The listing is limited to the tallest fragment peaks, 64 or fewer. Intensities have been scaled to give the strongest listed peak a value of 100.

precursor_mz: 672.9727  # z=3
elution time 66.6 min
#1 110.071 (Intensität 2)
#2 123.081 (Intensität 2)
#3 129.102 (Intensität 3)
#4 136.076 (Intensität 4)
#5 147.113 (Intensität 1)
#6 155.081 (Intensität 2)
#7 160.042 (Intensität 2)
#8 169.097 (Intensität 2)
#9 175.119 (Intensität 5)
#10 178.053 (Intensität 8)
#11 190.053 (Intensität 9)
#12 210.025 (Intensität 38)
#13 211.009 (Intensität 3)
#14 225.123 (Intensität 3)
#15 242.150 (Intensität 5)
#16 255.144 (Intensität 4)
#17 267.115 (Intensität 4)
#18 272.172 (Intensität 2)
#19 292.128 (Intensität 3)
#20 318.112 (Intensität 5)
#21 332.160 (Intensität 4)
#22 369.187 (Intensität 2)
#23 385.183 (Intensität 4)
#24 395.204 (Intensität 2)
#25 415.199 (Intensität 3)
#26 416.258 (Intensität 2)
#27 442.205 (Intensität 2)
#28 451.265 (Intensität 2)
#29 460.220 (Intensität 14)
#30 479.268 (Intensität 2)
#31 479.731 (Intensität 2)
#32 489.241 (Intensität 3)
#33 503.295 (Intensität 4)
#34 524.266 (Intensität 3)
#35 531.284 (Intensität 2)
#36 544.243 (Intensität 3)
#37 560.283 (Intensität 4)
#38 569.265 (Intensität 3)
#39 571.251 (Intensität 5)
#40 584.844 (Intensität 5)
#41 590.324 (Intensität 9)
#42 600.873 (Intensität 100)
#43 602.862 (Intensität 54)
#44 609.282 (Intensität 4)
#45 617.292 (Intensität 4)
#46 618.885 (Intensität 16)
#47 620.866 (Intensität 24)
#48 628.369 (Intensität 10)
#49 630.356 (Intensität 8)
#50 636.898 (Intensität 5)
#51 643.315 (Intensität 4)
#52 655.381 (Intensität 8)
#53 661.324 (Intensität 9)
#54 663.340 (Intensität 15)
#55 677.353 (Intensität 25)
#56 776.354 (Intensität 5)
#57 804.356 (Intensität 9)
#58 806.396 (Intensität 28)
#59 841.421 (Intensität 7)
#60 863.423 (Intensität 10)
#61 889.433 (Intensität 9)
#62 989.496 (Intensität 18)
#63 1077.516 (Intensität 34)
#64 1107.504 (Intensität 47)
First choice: [+42.0106]-M[+15.9949]QPAYQVSTM[+15.9949]ESSSGLAR - 99%
Modifications: acetylation on the N-terminus, oxidation on M1 and oxidation on M10
Chemical formula: C82H133N23O32S2
Calculated mass: 2015.8928 Da
Share of listed intensity explained: 22%
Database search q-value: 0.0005
Organism: Chlamydomonas reinhardtii
Observed mass: 2015.896 Da
Fragment annotation: 175.119 = y1 | 416.258 = y4 | 503.295 = y5 | 590.324 = y6 | 677.353 = y7 | 806.396 = y8 | 571.251 = y11^2 | 190.053 = b1 | 318.112 = b2 | 889.433 = y9-64 | 1077.516 = y11-64 | 136.076 = imm Y

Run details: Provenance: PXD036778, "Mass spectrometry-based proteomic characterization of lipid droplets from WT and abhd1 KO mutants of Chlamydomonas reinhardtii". The origin of the sample is Chlamydomonas reinhardtii. The protease here was trypsin. These spectra were measured on Q Exactive HF.